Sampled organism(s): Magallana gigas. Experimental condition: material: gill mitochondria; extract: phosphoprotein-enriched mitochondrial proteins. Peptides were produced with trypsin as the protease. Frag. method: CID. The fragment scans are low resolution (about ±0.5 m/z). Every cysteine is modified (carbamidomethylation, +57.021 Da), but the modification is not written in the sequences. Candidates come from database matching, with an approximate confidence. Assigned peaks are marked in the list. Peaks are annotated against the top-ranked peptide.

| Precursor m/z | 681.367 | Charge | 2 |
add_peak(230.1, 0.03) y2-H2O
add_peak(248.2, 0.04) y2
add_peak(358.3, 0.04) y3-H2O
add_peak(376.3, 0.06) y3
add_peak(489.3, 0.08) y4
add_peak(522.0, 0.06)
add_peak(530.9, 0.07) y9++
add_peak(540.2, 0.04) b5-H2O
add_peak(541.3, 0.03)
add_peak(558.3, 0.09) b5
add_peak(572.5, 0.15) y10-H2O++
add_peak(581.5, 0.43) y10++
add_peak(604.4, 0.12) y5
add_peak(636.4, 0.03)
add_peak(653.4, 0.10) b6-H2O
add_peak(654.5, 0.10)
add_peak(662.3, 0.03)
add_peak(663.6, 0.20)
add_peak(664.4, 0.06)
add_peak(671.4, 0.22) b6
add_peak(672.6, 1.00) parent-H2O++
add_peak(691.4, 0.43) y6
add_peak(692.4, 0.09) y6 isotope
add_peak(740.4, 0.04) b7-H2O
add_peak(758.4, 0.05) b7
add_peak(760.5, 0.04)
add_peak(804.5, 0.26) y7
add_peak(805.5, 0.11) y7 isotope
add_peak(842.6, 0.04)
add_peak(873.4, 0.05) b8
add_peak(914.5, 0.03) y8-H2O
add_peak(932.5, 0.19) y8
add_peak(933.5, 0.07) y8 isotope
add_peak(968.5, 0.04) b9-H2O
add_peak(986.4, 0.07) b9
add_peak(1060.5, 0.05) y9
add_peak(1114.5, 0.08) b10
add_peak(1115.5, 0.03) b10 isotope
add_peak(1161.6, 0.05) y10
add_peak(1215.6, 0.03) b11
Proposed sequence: SLTQQISDLQTK
Estimated confidence: secure
Molecular formula: C57H100N16O22
Intensity explained: 87%
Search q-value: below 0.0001
Observed mass: 1360.719 Da
Order not shown by the fragments: S1-L2